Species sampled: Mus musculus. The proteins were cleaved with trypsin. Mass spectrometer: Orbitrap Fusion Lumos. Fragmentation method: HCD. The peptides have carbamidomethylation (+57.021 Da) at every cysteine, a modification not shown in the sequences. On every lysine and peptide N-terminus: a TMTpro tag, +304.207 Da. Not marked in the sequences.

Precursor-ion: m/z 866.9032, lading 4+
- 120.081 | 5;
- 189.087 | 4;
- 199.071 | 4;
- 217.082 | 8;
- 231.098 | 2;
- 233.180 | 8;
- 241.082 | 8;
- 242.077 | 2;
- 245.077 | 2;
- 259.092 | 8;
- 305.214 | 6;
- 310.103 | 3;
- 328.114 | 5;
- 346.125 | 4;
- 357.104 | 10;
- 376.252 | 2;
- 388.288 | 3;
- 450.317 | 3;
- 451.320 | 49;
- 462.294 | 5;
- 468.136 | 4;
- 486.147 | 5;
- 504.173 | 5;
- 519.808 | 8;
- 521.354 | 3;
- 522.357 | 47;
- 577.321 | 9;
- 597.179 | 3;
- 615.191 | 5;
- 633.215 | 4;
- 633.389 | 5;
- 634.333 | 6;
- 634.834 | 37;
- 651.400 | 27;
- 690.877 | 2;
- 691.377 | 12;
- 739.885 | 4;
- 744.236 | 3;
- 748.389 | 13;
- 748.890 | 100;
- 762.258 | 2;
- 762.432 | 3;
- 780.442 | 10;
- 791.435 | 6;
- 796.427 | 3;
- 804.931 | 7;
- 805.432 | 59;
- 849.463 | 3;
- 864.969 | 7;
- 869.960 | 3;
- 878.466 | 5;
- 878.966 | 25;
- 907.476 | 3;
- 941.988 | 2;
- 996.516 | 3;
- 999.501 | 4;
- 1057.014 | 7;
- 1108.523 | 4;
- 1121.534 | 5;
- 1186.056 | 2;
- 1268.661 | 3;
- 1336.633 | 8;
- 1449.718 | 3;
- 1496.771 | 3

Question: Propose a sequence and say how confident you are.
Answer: AKDDDDIDLFGS[+79.9663]DDEEESEEAK (high)

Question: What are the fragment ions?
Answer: 120.081 is imm(F), 189.087 is internal-ES-CO, 199.071 is internal-ES-H2O, 217.082 is internal-ES, 231.098 is internal-EE-CO, 241.082 is internal-EE-H2O, 245.077 is internal-DE, 259.092 is internal-EE, 305.214 is cleaved tag, 328.114 is internal-EES-H2O, 346.125 is internal-EES, 376.252 is b1, 451.320 is y1, 462.294 is b3++, 519.808 is b4++, 522.357 is y2, 577.321 is b5++, 633.389 is y3-H2O, 634.834 is b6++, 651.400 is y3, 691.377 is b7++, 739.885 is b8-H2O++, 748.890 is b8++, 762.432 is y4-H2O, 780.442 is y4, 796.427 is b9-H2O++, 805.432 is b9++, 849.463 is y5-H2O, 869.960 is b10-H2O++, 878.966 is b10++, 907.476 is b11++, 941.988 is b12-H3PO4++, 996.516 is y6, 999.501 is b13-H3PO4++, 1057.014 is b14-H3PO4++, 1108.523 is y7-NH3, 1121.534 is b15-H3PO4++, 1186.056 is b16-H3PO4++, 1268.661 is b6, 1496.771 is b8

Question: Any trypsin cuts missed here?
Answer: The sequence shows 1: after K2.